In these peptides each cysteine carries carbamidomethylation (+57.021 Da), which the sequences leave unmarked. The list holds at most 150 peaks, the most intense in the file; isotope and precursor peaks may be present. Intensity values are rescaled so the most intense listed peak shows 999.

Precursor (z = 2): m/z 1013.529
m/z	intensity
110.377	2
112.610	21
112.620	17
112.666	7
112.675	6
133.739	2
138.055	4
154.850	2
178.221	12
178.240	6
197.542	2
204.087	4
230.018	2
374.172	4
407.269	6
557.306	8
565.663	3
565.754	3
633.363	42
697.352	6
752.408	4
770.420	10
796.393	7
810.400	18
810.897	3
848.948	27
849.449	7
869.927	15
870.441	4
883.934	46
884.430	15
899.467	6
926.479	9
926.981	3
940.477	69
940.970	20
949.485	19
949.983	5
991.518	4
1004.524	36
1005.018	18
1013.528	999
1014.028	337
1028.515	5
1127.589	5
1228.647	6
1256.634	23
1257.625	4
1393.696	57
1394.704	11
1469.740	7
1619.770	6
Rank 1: VTEARPGSMVVEHPEFLK (confidence 99%)
Modifications: none
Formula: C90H144N24O27S
Observed mass: 2025.043 Da
Residues whose order the peaks leave open: V1-E3, A4-R5, P6-S8, M9-V10, P14-E15
Fragment ions: 1013.53 precursor^2+; 1014.03 precursor^2+ 13C; 940.48 b17^2+; 1393.70 b13; 883.93 b16^2+; 633.36 y5; 1004.52 precursor-H2O^2+; 848.95 y15^2+; 1256.63 b12; 940.97 b17^2+ 13C; 810.40 b15^2+; 1005.02 precursor-H2O^2+ 13C; 884.43 b16^2+ 13C; 1394.70 b13 13C; 770.42 y6; 557.31 b5; 1469.74 y13; 849.45 y15^2+ 13C; 697.35 b13^2+; 407.27 y3; 1228.65 y10; 899.47 y7; 1028.52 b10; 1127.59 b11; 374.17 internal PEF; 752.41 y6-H2O; 810.90 b15^2+ 13C

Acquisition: Digestion enzyme: trypsin. Tandem mass spectra were obtained on Orbitrap Fusion Lumos by means of HCD fragmentation.